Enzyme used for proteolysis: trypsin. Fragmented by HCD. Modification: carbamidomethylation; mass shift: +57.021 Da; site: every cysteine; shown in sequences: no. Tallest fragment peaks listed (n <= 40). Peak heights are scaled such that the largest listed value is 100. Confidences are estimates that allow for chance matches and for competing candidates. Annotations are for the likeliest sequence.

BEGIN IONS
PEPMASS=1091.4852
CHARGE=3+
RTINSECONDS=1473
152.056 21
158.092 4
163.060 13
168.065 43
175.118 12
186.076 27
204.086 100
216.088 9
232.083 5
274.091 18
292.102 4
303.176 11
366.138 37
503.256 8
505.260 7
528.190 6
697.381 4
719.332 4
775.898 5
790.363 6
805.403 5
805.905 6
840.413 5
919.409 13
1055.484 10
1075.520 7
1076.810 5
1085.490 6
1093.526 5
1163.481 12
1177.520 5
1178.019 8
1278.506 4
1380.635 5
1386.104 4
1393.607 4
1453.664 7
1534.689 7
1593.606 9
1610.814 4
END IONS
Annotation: 175.118 [y1]; 303.176 [y3]; 503.256 [y5]; 719.332 [y7]; 790.363 [y8]; 919.409 [y9]; 1163.481 [y11]; 1278.506 [y12]; 1593.606 [y15]; 505.260 [b10^2+]; 775.898 [b15^2+]; 840.413 [b16^2+]; 1055.484 [b20^2+]; 1177.520 [b22^2+]; 158.092 [y1-NH3]; 1093.526 [b11-NH3]; 1178.019 [b22^2+ iso1]
Leading candidate: RRPGASPTGETPTIEEGEEDEDEASEAEGAR
Reliability: high
PTMs: none
Calculated monoisotopic mass: 3271.4349 Da
Precursor mass error: -0.3 ppm
Matched intensity: 27%
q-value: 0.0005
Residues the ladder does not order: R1-E10, T11-E15, G17-E19, E21-D22, S25-E26, A27-E28, G29-A30